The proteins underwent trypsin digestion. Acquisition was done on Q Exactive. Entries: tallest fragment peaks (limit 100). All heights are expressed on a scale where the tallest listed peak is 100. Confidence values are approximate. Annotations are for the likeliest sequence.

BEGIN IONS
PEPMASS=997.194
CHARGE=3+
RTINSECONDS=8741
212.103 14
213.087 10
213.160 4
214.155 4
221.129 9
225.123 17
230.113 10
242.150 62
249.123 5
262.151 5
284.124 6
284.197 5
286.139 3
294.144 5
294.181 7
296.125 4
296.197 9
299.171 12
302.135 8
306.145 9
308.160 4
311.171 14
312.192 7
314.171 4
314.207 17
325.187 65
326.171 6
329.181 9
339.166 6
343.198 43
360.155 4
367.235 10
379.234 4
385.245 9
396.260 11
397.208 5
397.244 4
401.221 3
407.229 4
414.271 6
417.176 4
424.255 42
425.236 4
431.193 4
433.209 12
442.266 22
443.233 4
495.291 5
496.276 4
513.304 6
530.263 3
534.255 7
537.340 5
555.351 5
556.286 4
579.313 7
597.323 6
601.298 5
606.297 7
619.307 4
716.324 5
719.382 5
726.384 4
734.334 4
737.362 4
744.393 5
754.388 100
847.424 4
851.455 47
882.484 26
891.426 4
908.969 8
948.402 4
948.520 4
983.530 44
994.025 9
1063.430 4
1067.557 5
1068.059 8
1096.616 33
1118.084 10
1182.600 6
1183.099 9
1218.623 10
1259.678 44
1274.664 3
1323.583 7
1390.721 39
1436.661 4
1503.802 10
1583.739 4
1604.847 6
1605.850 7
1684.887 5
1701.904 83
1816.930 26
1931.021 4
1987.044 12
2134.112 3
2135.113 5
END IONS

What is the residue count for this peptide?
A total of 26 residues.

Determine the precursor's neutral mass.
First m/z − 1.00728, then × 3: 2988.560 Da.

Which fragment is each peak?
262.151 is y2 | 556.286 is y4 | 754.388 is y6 | 882.484 is y7 | 983.530 is y8 | 1096.616 is y9 | 1259.678 is y10 | 1390.721 is y11 | 1503.802 is y12 | 1604.847 is y13 | 1701.904 is y14 | 851.455 is y14^2 | 1816.930 is y15 | 908.969 is y15^2 | 1987.044 is y17 | 994.025 is y17^2 | 2134.112 is y18 | 1067.557 is y18^2 | 1118.084 is y19^2 | 1182.600 is y20^2 | 1274.664 is y22^2 | 242.150 is b2 | 343.198 is b3 | 442.266 is b4 | 555.351 is b5 | 737.362 is y6-NH3 | 1684.887 is y14-NH3 | 225.123 is b2-NH3 | 325.187 is b3-H2O | 326.171 is b3-NH3 | 424.255 is b4-H2O | 425.236 is b4-NH3 | 537.340 is b5-H2O | 214.155 is a2 | 414.271 is a4 | 212.103 is int(QT-H2O) | 213.087 is int(DP) | 213.160 is int(VI) | 221.129 is int(TF-CO) | 230.113 is int(QT) | 249.123 is int(TF) | 284.124 is int(AET-H2O) | 284.197 is int(VIA) | 286.139 is int(GLD) | 294.181 is int(PTL-H2O) | 296.197 is int(TVI-H2O) | 302.135 is int(AET) | 306.145 is int(TFG) | 311.171 is int(QTV-H2O) | 312.192 is int(PTL) | 314.171 is int(IAE) | 314.207 is int(TVI) | 329.181 is int(QTV) | 385.245 is int(TVIA) | 433.209 is int(FGLD) | 443.233 is int(PTLM) | 606.297 is int(PTLMY) | 719.382 is int(PTLMYL) | 1068.059 is y18^2 isotope | 1183.099 is y20^2 isotope | 1605.850 is y13 isotope | 2135.113 is y18 isotope

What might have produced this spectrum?
IQTVIAETFGLDPTLMYLTKPTFFSR [99%]